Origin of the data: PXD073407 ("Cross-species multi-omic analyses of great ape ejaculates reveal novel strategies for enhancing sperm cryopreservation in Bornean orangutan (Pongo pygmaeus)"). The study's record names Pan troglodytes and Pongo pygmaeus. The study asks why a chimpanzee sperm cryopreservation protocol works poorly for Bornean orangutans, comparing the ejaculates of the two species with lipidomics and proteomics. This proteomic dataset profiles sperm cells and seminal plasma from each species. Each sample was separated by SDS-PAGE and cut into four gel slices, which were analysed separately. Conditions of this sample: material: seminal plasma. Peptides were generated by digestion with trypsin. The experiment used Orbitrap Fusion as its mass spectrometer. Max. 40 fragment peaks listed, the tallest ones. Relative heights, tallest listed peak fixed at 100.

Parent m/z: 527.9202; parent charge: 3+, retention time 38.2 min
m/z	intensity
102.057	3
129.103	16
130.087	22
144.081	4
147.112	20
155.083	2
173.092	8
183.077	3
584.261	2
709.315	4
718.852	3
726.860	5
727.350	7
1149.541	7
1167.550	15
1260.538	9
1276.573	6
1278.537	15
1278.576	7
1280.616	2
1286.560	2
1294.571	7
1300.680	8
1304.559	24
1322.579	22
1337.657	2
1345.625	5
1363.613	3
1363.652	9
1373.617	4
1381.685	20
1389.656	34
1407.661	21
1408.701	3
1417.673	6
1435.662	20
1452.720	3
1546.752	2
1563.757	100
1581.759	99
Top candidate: no confident match